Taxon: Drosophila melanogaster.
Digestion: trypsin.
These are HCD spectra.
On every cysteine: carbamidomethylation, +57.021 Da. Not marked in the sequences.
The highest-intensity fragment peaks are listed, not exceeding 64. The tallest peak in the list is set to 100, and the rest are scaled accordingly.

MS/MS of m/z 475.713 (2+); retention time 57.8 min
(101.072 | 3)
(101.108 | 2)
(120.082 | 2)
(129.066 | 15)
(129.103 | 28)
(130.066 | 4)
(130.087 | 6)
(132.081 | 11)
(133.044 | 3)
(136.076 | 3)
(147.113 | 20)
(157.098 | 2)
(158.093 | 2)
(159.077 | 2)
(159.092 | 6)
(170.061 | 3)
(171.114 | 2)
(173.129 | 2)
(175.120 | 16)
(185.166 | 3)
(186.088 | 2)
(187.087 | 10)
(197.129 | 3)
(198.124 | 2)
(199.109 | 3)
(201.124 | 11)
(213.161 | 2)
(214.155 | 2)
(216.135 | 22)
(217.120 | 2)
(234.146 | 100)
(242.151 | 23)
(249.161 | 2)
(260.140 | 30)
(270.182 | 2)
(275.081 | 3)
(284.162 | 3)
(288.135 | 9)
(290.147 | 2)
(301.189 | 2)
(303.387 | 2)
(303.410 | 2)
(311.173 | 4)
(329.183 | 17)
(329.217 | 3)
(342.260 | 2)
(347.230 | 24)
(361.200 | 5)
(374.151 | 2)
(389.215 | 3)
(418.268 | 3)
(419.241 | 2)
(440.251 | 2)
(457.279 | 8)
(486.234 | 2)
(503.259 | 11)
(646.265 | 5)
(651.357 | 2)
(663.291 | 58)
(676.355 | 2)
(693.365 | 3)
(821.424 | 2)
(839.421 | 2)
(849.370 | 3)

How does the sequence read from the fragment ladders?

The precursor at m/z 475.713 with charge 2+ has a neutral mass of 949.411 Da.

With water plus a proton (19.018) as the starting point, the y ladder from the C-terminus reads:
y1 175.120: +156.102 = R
y2 290.147: +115.027 = D
y3 389.215: +99.068 = V
y4 503.259: +114.044 = N
y5 663.291: +160.032 = C(+57.02)
y6 849.370: +186.079 = W
From the end of the y ladder to the whole peptide (MH+): 101.05 = T

matched_peptide = TWCNVDR; calculated_mass = 949.408 Da.

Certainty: confident
Peaks accounted for:
133.044 immonium C(cam)
158.093 y1-NH3+
159.092 immonium W
175.120 y1+
260.140 a2+
288.135 b2+
290.147 y2+
374.151 int(CNV)
389.215 y3+
486.234 y4-NH3+
503.259 y4+
646.265 y5-NH3+
663.291 y5+
849.370 y6+